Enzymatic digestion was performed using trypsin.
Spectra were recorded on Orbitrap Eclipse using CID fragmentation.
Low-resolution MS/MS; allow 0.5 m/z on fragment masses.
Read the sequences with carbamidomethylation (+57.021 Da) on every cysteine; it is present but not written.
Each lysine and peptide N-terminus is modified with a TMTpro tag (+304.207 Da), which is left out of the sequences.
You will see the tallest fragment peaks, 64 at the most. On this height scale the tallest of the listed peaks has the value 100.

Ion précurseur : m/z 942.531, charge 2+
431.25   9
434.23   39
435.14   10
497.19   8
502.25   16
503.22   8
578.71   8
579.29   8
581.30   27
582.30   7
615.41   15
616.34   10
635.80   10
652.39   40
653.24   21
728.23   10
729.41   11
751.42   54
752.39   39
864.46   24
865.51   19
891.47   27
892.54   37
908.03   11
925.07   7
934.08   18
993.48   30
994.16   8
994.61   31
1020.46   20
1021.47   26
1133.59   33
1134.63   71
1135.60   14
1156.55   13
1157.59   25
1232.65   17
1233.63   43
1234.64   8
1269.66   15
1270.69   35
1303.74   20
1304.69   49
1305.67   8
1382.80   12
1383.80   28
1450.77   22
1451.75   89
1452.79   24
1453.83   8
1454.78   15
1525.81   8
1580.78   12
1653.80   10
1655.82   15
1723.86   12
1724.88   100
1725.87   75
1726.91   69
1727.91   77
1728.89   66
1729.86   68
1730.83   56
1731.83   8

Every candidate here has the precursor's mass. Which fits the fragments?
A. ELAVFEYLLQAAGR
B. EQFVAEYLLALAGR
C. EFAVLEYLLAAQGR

C, namely EFAVLEYLLAAQGR.

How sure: 99%
Ion assignments:
431.25  y(4)
502.25  y(5)
615.41  y(6)
891.47  y(8)
1020.46  y(9)
1133.59  y(10)
1232.65  y(11)
1303.74  y(12)
1450.77  y(13)
434.23  b(1)
581.30  b(2)
751.42  b(4)
864.46  b(5)
993.48  b(6)
1156.55  b(7)
1269.66  b(8)
1382.80  b(9)
1453.83  b(10)
652.39  b(3) or y(12)++
435.14  b(1) isotope
582.30  b(2) isotope